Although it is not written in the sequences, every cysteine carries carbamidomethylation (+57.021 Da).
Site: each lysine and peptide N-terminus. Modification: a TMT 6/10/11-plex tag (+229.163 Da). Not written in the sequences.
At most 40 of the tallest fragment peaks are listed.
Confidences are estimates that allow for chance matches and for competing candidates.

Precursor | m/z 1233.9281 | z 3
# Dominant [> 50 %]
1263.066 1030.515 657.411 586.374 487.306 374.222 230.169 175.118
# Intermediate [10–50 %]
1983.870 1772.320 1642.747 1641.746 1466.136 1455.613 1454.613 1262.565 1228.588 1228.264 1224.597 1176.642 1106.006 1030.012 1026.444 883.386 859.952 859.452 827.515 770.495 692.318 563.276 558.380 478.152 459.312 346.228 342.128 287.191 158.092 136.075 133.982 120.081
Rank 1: GSLVALGFSDGQEARPEDIGW[Dioxidation]LNGYNETTGER
Confidence: 0.35
Other candidates: other (0.65)
Interpreted peaks: {"120.081": "immonium F", "136.075": "immonium Y", "158.092": "y1-NH3", "175.118": "y1", "230.169": "whole tag", "287.191": "b1", "342.128": "int. PED", "346.228": "a2", "374.222": "b2", "459.312": "a3", "487.306": "b3", "558.380": "a4", "563.276": "y5", "586.374": "b4", "657.411": "b5", "692.318": "y6", "770.495": "b6", "827.515": "b7", "859.452": "b15 2+", "859.952": "b15 2+ isotope", "1026.444": "y9", "1030.012": "b18 2+", "1030.515": "b18 2+ isotope", "1176.642": "b10", "1262.565": "y22 2+", "1454.613": "y12-NH3", "1455.613": "y12-NH3 isotope", "1641.746": "y14", "1642.747": "y14 isotope"}

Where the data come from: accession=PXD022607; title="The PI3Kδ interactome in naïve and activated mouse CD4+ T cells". Species of origin: Mus musculus. Sample details: material: CD4+ T cell blasts; extract: streptavidin affinity purification; mixed: p110δ-AviTag vs control pull-down, unstimulated vs TCR-stimulated. Protein cleavage by trypsin. Instrument and fragmentation method: Q Exactive Plus, HCD.